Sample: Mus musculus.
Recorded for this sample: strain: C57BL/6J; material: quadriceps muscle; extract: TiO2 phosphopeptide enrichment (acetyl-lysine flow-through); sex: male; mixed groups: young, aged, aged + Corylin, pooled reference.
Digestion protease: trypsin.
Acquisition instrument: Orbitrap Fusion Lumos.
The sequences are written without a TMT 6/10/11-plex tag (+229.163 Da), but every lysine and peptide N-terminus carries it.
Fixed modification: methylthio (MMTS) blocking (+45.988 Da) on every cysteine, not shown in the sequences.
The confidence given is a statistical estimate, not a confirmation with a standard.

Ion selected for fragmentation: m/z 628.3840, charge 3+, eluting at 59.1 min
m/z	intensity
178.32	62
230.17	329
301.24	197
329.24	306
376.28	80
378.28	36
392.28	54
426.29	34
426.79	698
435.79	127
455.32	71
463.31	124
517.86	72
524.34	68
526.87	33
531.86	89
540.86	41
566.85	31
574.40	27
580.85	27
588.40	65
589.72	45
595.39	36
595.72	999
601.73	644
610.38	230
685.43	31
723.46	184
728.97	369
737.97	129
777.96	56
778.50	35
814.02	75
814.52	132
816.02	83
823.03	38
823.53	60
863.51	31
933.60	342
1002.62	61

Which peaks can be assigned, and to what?
y1 = 376.28, y2 = 463.31, y3 = 610.38, y4 = 723.46, y6 = 933.60, y9^2+ = 777.96, b1 = 329.24, b2 = 426.29, b3^2+ = 392.28, b6^2+ = 580.85, y7-H3PO4 = 1002.62, y9-H3PO4^2+ = 728.97, b4-H3PO4^2+ = 426.79, b6-H3PO4^2+ = 531.86, b7-H3PO4^2+ = 588.40, a1 = 301.24, precursor-H3PO4^3+ = 595.72, internal PK = 455.32, tag ion = 230.17

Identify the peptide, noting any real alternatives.
VPKS[Phospho]PIIFSK, very strong, 99%

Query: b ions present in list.
b1, b2, b3 and b6.

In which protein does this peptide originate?
Oxaloacetate tautomerase Fahd2a, mitochondrial (Fahd2a, Q3TC72), residues 126 to 135.